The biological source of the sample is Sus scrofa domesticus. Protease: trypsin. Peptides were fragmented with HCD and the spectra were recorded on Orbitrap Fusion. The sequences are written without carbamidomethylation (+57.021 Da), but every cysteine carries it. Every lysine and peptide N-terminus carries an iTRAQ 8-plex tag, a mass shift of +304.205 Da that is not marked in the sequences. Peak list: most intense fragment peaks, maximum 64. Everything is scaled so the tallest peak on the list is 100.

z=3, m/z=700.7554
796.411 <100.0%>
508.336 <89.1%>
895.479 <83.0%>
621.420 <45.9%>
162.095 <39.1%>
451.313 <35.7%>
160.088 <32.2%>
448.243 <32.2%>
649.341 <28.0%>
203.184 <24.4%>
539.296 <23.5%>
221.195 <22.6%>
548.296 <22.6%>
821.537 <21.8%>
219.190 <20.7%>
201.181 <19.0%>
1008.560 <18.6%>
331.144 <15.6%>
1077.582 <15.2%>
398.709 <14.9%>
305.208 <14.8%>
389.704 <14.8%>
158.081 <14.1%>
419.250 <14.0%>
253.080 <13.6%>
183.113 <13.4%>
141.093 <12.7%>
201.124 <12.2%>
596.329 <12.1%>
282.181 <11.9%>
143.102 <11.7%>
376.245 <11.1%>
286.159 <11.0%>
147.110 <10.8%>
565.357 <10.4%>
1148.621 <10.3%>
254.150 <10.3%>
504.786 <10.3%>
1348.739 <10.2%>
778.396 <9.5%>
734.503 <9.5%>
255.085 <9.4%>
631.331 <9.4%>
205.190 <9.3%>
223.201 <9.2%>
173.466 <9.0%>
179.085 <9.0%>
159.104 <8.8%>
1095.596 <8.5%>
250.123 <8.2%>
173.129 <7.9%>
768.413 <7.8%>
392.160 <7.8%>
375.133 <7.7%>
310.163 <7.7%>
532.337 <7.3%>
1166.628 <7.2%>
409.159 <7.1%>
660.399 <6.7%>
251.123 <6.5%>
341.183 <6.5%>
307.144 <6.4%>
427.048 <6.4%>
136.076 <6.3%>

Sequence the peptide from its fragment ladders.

Precursor m/z 700.7554 at 3+ works out to 2099.244 Da neutral mass.

Series: y; read from: C-terminus; start: water plus a proton (19.018):
y1 451.313: +432.295 = K(+304.21)
y2 508.336: +57.023 = G
y3 621.420: +113.084 = L/I
y4 734.503: +113.083 = L/I
y5 821.537: +87.034 = S
Last y ion to MH+: 1278.71 = an unread stretch

The b ladder begins at 1.007 (a proton) and is read from the N-terminus:
b1 376.245: +375.238 = A with the terminal +304.21
b3 548.296: +172.051 = a gap, perhaps D + G
b4 649.341: +101.045 = T
b5 796.411: +147.070 = F
b6 895.479: +99.068 = V
b7 1008.560: +113.081 = L/I
b8 1095.596: +87.036 = S
b9 1166.628: +71.032 = A

The complement of y 821.537 lies 113.09 from b 1166.628: L/I

The steps fix A[172.051 Da]TFVLSALSLLGK, where a mass stands for residues that they leave open. Read L as L or I.

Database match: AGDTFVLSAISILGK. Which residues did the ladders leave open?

172.051 Da is GD, whose residues add up to 172.048.
Total: 2099.245 Da calculated, 2099.244 Da from the precursor.

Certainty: 0.99
Matched peaks: {"b5": 796.41, "y2": 508.34, "b6": 895.48, "y3": 621.42, "y1": 451.31, "b4": 649.34, "b3": 548.30, "y5": 821.54, "b7": 1008.56, "b8-H2O": 1077.58, "intact tag": 305.21, "b1": 376.25, "b9-H2O": 1148.62, "b11-H2O": 1348.74, "b5-H2O": 778.40, "y4": 734.50, "b4-H2O": 631.33, "b8": 1095.60, "a5": 768.41, "b9": 1166.63}